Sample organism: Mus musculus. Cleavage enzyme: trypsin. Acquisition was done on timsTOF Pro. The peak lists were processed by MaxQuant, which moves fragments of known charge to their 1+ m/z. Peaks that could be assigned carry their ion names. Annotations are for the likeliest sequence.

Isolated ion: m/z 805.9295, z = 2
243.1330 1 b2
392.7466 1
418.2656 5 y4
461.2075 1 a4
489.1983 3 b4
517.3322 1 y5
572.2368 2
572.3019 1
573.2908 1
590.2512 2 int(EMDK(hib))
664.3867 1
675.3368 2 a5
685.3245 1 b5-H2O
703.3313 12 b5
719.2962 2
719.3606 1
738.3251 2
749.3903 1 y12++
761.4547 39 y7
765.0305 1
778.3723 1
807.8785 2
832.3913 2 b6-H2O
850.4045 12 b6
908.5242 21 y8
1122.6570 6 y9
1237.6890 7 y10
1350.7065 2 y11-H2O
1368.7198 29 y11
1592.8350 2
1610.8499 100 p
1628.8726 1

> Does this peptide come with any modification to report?
Yes - hydroxyisobutyrylation on K5.

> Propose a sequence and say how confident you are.
LEMDK(hib)FPFVALSK
Confidence: 90%

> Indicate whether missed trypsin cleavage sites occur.
Missed sites: 0.

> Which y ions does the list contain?
y4, y5, y7, y8, y9, y10, y11 and y12.

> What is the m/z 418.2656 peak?
m/z: 418.2656 | Ion: y4 | Description: the last 4 residues (ALSK), charge 1+